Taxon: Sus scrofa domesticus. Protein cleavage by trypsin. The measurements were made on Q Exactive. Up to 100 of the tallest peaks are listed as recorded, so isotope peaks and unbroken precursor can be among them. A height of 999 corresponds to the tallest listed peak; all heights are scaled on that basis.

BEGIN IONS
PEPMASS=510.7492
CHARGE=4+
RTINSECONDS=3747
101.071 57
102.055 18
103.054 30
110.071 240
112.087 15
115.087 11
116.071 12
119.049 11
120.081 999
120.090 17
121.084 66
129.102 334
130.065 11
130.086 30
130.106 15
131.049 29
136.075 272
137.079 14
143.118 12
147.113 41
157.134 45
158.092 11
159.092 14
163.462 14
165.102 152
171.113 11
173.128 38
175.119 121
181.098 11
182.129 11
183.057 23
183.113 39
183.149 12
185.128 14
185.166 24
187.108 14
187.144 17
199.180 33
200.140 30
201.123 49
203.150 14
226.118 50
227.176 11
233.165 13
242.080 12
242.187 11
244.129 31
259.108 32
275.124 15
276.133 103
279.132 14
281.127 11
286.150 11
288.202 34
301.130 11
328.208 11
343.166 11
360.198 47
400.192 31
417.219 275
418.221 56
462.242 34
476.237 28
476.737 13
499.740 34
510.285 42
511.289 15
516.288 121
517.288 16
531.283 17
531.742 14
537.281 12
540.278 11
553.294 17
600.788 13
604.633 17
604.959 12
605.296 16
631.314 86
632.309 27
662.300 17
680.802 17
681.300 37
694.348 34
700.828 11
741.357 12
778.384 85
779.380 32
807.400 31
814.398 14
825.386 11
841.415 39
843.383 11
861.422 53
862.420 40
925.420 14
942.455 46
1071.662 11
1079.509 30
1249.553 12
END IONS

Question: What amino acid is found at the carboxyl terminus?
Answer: That is arginine (R).

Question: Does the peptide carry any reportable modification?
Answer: Yes. To be listed: oxidation on M10.

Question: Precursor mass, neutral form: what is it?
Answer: 2038.968 Da, from (m/z − 1.00728) × 4.

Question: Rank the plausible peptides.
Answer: {"FQVDKVNFHM(ox)FDVGGQR": "confident"}

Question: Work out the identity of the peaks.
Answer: immonium Q 101.071; immonium H 110.071; immonium R-NH3 112.087; immonium F 120.081; immonium F isotope 121.084; y1-NH3+ 158.092; y1+ 175.119; internal DK 244.129; b2-NH3+ 259.108; b2+ 276.133; y2-NH3+ 286.150; y3+ 360.198; y4-NH3+ 400.192; y4+ 417.219; y4+ isotope 418.221; y9-CH4SO++ 499.740; y5+ 516.288; y5+ isotope 517.288; y9++ 531.742; y6+ 631.314; y11++ 662.300; y7+ 778.384; y7+ isotope 779.380; y8-CH4SO+ 861.422; y8-CH4SO+ isotope 862.420; y8+ 925.420